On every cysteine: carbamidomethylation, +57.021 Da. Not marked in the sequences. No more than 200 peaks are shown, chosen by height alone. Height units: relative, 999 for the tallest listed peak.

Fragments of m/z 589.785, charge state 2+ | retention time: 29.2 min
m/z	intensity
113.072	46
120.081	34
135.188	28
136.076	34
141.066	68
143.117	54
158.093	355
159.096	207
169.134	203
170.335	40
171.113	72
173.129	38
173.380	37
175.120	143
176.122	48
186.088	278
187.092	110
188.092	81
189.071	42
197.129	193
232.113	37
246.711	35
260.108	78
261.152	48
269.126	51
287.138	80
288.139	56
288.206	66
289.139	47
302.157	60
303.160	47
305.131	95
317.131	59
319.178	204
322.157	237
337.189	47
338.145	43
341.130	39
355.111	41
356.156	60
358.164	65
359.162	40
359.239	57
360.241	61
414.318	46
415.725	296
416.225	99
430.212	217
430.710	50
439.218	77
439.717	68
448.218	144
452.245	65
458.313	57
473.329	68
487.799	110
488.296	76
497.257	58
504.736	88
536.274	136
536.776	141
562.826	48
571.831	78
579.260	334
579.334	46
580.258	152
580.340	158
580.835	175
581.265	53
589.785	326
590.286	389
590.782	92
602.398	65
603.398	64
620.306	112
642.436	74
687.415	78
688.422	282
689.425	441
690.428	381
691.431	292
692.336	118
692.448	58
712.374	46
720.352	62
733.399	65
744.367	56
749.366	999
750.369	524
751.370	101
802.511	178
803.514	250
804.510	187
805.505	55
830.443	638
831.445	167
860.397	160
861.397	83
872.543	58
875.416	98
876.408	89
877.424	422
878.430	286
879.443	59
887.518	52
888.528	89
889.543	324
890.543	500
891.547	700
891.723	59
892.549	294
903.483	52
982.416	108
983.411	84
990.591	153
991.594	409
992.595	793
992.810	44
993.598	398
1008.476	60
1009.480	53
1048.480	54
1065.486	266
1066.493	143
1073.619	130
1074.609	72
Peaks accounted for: 175.120 = y1 +R, 319.178 = y3 +GS, 448.218 = y4 +E, 579.260 = y5 +M, 692.336 = y6 +L, 749.366 = y7 +G, 877.424 = y8 +Q, 439.218 = y8^2, 1008.476 = y9 +M, 504.736 = y9^2, 1065.486 = y10 +G, 171.113 = b2 +LG, 302.157 = b3 +M, 430.212 = b4 +Q, 860.397 = b8, 158.093 = y1-17, 143.117 = a2, 317.131 = int. GMQ, 176.122 = y1 13C, 439.717 = y8^2 13C, 580.258 = y5 13C, 581.265 = y5 13C2, 750.369 = y7 13C, 751.370 = y7 13C2, 861.397 = b8 13C, 878.430 = y8 13C, 1009.480 = y9 13C, 1066.493 = y10 13C
Top candidate: LGMQGLMEGSR
Estimated confidence: very high, 99%
Cleavages seen: 9 of 10

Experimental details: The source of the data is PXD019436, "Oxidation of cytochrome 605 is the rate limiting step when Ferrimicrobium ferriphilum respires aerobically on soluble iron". The sample derives from Ferrimicrobium acidiphilum DSM 19497. Conditions of this sample: strain: DSM 19497; material: cells. The peptides come from proteins digested with trypsin. Spectra from Orbitrap Fusion, fragmentation method HCD.